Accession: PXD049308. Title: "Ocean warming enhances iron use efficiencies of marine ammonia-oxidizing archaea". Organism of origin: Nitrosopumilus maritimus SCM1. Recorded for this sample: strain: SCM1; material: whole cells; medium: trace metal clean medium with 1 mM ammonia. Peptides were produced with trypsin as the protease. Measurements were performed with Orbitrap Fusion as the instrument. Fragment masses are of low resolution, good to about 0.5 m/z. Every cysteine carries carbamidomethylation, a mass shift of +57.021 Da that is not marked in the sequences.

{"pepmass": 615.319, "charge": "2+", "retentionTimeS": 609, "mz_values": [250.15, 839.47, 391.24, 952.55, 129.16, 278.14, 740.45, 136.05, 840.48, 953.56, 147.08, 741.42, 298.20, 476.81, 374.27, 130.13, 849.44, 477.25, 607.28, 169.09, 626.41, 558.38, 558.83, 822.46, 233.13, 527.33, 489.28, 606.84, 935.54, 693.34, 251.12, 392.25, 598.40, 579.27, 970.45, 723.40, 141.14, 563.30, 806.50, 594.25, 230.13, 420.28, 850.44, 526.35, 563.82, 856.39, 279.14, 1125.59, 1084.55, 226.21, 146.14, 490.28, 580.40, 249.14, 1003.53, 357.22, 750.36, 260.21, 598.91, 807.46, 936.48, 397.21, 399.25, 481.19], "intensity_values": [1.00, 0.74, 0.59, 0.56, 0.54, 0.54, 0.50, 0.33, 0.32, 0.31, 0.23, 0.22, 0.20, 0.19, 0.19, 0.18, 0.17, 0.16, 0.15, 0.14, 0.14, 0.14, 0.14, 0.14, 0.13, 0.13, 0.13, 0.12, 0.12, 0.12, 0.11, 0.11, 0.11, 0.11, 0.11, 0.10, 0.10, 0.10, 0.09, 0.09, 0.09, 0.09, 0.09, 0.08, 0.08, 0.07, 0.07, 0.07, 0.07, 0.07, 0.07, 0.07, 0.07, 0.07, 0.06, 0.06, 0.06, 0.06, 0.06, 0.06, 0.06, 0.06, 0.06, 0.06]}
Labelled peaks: 147.08 [y1] | 374.27 [y3] | 489.28 [y4] | 626.41 [y5] | 740.45 [y6] | 839.47 [y7] | 420.28 [y7(2+)] | 952.55 [y8] | 558.38 [y9(2+)] | 278.14 [b2] | 391.24 [b3] | 490.28 [b4] | 741.42 [b6] | 856.39 [b7] | 970.45 [b8] | 129.16 [y1-18] | 357.22 [y3-17] | 822.46 [y7-17] | 935.54 [y8-17] | 250.15 [a2] | 723.40 [b6-18 or y6-17] | 136.05 [Y immonium] | 392.25 [b3 isotope] | 840.48 [y7 isotope] | 936.48 [y8-17 isotope] | 953.56 [y8 isotope]
Putative peptide: NYLVNHDNIK
Reliability: very high
PTMs: none
Monoisotopic mass: 1228.6200 Da
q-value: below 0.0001
From protein: DNA topoisomerase 1 (Nmar_1322, A9A2H9)
Observed mass: 1228.623 Da